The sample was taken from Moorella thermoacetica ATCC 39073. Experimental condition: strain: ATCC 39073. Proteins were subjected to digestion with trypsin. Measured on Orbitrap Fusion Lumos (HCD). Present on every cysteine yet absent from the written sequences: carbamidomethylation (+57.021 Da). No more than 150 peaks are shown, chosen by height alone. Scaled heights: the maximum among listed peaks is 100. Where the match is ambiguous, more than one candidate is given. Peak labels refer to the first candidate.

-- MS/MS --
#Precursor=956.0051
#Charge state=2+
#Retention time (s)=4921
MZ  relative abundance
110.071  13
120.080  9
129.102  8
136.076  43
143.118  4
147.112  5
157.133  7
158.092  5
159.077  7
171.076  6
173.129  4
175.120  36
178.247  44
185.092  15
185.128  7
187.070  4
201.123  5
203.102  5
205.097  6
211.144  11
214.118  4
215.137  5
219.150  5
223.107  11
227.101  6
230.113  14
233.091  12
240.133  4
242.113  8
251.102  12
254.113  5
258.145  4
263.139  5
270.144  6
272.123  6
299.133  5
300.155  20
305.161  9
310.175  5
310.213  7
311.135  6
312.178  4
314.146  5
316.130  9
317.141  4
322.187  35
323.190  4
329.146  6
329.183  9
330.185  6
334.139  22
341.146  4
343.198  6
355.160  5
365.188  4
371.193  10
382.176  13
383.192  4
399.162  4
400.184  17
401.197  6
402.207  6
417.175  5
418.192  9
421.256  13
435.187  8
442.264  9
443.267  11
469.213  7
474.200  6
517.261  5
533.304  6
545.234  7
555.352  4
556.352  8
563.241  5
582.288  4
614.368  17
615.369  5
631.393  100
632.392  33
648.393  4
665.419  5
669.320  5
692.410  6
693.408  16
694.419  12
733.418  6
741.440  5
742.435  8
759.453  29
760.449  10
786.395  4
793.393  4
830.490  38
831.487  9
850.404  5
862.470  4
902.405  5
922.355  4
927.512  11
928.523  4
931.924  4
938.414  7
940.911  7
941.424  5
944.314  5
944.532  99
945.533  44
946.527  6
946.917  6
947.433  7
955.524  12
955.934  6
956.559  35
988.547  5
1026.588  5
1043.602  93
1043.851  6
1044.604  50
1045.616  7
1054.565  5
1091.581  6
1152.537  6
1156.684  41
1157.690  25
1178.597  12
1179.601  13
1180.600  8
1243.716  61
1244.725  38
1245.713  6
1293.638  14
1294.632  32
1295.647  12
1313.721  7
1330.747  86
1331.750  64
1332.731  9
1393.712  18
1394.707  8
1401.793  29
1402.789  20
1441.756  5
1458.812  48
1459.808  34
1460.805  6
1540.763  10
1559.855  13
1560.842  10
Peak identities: y1+ at 175.120, y2+ at 322.187, y3+ at 421.256, y5+ at 631.393, y6+ at 759.453, y7+ at 830.490, y8+ at 944.532, y9+ at 1043.602, y10+ at 1156.684, y11+ at 1243.716, y12+ at 1330.747, y13+ at 1401.793, y14+ at 1458.812, y15+ at 1559.855, b2+ at 251.102, y1-NH3+ at 158.092, y2-NH3+ at 305.161, y5-NH3+ at 614.368, y8-NH3+ at 927.512, y12-NH3+ at 1313.721, b2-H2O+ at 233.091, b3-H2O+ at 334.139, b4-H2O+ at 435.187, b6-H2O+ at 563.241, a2+ at 223.107, internal-TG at 159.077, internal-SL-CO at 173.129, internal-TT-H2O at 185.092, internal-SL at 201.123, internal-TT at 203.102, internal-PL at 211.144, internal-VN at 214.118, internal-TGA at 230.113, internal-PLV at 310.213, internal-NAQ at 314.146, imm F at 120.080, imm Y at 136.076, y2+ 13C at 323.190, y5-NH3+ 13C at 615.369, y5+ 13C at 632.392, y6+ 13C at 760.449, y7+ 13C at 831.487, y8-NH3+ 13C at 928.523, y8+ 13C at 945.533, y9+ 13C at 1044.604, y9+ 13C2 at 1045.616, y10+ 13C at 1157.690, y11+ 13C at 1244.725, y12+ 13C at 1331.750, y13+ 13C at 1402.789, y14+ 13C at 1459.808, y14+ 13C2 at 1460.805
Hits:
- YSTTGASSLVNAQPLVFR	0.99
Mods: none; Calculated mass: 1909.9898 Da; Precursor mass error: +3.1 ppm; Matched intensity: 63%; Cleavages seen: 15 of 17; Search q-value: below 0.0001; Neutral mass: 1909.996 Da
Looks chimeric with: ALDAFVDSTQETVTGTVR, 2+, precursor 955.49. Ions: b2+ at 185.128, b3+ at 300.155, b4+ at 371.193, y5+ at 533.304, y7+ at 733.418, y11+ at 1178.597